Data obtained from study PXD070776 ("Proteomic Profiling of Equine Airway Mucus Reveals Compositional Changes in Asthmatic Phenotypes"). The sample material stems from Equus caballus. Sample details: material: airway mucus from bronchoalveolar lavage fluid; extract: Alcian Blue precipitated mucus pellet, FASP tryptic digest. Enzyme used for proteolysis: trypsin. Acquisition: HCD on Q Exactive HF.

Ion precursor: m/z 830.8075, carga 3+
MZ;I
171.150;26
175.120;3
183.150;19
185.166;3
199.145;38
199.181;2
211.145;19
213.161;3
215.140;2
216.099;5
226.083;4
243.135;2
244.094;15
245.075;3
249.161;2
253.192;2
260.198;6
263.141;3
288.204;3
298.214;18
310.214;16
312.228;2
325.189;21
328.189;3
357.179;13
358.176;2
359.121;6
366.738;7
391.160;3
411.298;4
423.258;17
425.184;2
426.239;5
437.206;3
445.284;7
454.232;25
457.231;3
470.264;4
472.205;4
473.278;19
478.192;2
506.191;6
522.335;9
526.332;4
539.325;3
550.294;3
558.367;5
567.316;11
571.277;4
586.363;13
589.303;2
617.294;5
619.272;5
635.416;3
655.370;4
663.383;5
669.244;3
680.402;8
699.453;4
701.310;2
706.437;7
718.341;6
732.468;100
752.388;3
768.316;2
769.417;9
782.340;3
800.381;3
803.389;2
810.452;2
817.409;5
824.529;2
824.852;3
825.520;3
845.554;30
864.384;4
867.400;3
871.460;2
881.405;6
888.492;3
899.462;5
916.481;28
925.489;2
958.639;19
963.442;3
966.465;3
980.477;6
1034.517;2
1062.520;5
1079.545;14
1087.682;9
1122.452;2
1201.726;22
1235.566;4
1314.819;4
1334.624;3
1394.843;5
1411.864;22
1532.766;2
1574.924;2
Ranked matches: {"VVVLDENFYPLNELIPLVYIK": "very high, 99%"}
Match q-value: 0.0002; Source protein: Alpha-2-macroglobulin (A2M, F6RI47); Residues: 148-168; Organism: Equus caballus; Neutral mass: 2489.401 Da
Explained peaks:
* 732.468 = y6
* 199.145 = b2
* 845.554 = y7
* 916.481 = b8
* 171.150 = a2
* 454.232 = internal-PLNE
* 1201.726 = y10
* 1411.864 = y12
* 325.189 = internal-PLN
* 958.639 = y8
* 211.145 = internal-PL
* 183.150 = internal-PL-CO
* 473.278 = internal-PLVY
* 298.214 = b3
* 423.258 = y3
* 310.214 = internal-PLV
* 244.094 = internal-EN
* 1079.545 = b9
* 586.363 = internal-PLVYI
* 357.179 = internal-LNE
* 567.316 = internal-PLNEL
* 769.417 = b7
* 1087.682 = y9
* 522.335 = y4
* 680.402 = internal-PLNELI
* 366.738 = y6^2
* 706.437 = y12^2
* 506.191 = internal-DENF
* 359.121 = internal-DEN
* 260.198 = y2
* 899.462 = b8-NH3
* 216.099 = internal-EN-CO
* 1062.520 = b9-NH3
* 1394.843 = y12-NH3
* 1314.819 = y11
* 226.083 = internal-EN-H2O
* 655.370 = b6
* 470.264 = internal-LNEL
* 472.205 = internal-LDEN
* 411.298 = b4
* 526.332 = b5
* 328.189 = internal-VLD
* 185.166 = internal-VL-CO
* 752.388 = b7-NH3
* 635.416 = y5
* 888.492 = a8
* 457.231 = internal-VLDE
* 391.160 = internal-ENF
* 263.141 = internal-VY
* 213.161 = internal-VL
* 425.184 = internal-NFY
* 1532.766 = b13
* 1574.924 = y13
* 215.140 = internal-EL-CO
* 243.135 = internal-EL
* 312.228 = internal-VVL